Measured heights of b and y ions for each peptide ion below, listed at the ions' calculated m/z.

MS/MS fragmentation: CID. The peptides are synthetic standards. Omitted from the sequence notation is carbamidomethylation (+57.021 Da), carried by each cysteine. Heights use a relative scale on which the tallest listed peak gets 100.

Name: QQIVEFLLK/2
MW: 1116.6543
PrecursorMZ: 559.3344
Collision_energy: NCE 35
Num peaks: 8
260.197 12 y2
325.200 18 y5++
373.281 18 y3
431.276 12 y7++
520.349 53 y4
649.392 100 y5
748.460 53 y6
861.544 29 y7

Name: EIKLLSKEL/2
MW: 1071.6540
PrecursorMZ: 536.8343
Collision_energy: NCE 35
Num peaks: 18
242.660 3 b4++
243.134 52 b2
261.145 10 y2
371.229 6 b3
389.239 23 y3
406.766 6 b7++
415.771 58 y7++
471.287 84 b8++
472.313 100 y8++
476.271 71 y4
484.313 13 b4
589.356 81 y5
597.397 16 b5
684.429 13 b6
702.440 65 y6
812.524 32 b7
830.535 29 y7
941.567 10 b8

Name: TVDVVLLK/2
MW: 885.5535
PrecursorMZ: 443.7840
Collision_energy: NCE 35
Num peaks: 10
201.123 28 b2
260.197 2 y2
316.150 3 b3
373.281 2 y3
415.219 3 b4
472.349 3 y4
571.418 4 y5
627.371 1 b6
686.445 100 y6
785.513 1 y7

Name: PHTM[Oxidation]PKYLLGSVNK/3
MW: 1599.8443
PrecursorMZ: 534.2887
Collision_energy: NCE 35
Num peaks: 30
235.119 50 b2
261.156 7 y2
309.184 3 y6++
336.167 3 b3
354.679 5 b6++
360.224 4 y3
365.727 2 y7++
436.210 12 b7++
447.256 13 y4
483.202 29 b4
492.752 21 b8++
504.278 64 y5
511.306 5 y9++
549.294 12 b9++
559.832 14 y10++
577.805 4 b10++
580.255 3 b5
617.362 50 y6
621.321 7 b11++
633.350 10 y11++
670.855 16 b12++
683.874 100 y12++
708.350 15 b6
727.877 15 b13++
730.446 29 y7
752.403 42 y13++
871.413 1 b7
893.509 22 y8
984.497 1 b8
1118.657 6 y10

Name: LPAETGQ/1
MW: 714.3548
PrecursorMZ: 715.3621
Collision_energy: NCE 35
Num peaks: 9
211.144 5 b2
282.181 10 b3
305.146 13 y3
411.224 100 b4
434.188 15 y4
505.225 11 y5
512.271 82 b5
569.293 72 b6
602.278 90 y6

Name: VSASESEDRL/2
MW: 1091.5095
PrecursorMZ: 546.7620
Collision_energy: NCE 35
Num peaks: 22
187.108 22 b2
258.145 7 b3
288.203 10 y2
310.156 3 y5++
345.177 15 b4
374.677 8 y6++
403.230 20 y3
418.193 12 y7++
453.712 37 y8++
474.219 25 b5
481.215 73 b9++
497.228 16 y9++
532.273 35 y4
561.251 2 b6
619.305 100 y5
690.294 3 b7
748.347 39 y6
805.321 5 b8
835.379 74 y7
906.416 87 y8
961.422 10 b9
993.448 23 y9

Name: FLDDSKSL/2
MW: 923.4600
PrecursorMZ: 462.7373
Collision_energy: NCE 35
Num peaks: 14
219.134 4 y2
261.160 29 b2
347.229 2 y3
353.674 2 b6++
376.187 6 b3
389.203 1 y7++
434.261 8 y4
491.214 3 b4
549.288 8 y5
578.246 1 b5
664.315 100 y6
706.341 4 b6
777.399 5 y7
793.373 3 b7

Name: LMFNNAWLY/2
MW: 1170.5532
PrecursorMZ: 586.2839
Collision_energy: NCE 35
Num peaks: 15
182.081 35 y1
245.132 1 b2
295.165 47 y2
392.200 4 b3
481.245 48 y3
506.243 5 b4
552.282 21 y4
620.286 24 b5
666.325 5 y5
691.323 29 b6
780.367 6 y6
877.403 62 b7
927.436 2 y7
990.487 100 b8
1058.476 2 y8

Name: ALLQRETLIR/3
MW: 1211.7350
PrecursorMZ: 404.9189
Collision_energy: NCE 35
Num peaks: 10
185.128 15 b2
288.203 2 y2
298.213 2 b3
356.211 2 b6++
394.243 4 y6++
458.272 16 y7++
463.277 2 b8++
502.335 2 y4
514.814 100 y8++
571.356 3 y9++

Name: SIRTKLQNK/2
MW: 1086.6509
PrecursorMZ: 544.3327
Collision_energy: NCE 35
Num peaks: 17
201.123 5 b2
261.156 14 y2
357.224 12 b3
389.214 16 y3
414.259 17 b7++
444.275 7 y7++
458.272 14 b4
471.280 100 b8++
500.817 12 y8++
502.298 16 y4
586.367 17 b5
630.393 3 y5
699.451 21 b6
731.441 26 y6
827.510 41 b7
887.542 33 y7
941.553 24 b8

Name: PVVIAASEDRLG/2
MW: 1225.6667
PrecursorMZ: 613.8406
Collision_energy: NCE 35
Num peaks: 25
189.123 2 y2
197.128 22 b2
296.197 42 b3
338.667 1 y6++
345.224 7 y3
409.281 27 b4
460.251 22 y4
466.246 1 y9++
480.318 35 b5
515.780 3 y10++
519.783 99 b10++
551.355 34 b6
565.314 2 y11++
576.325 96 b11++
589.294 21 y5
638.387 11 b7
676.326 62 y6
747.363 88 y7
767.430 6 b8
818.400 100 y8
882.457 4 b9
931.484 59 y9
1030.553 51 y10
1038.558 22 b10
1129.621 3 y11

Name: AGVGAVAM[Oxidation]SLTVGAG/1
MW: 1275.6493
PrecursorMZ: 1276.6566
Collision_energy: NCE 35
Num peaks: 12
526.298 2 b7
673.334 9 b8
751.365 5 y8
760.366 5 b9
822.403 5 y9
873.450 28 b10
974.498 35 b11
992.508 2 y11
1049.530 2 y12
1073.566 100 b12
1130.587 23 b13
1201.625 70 b14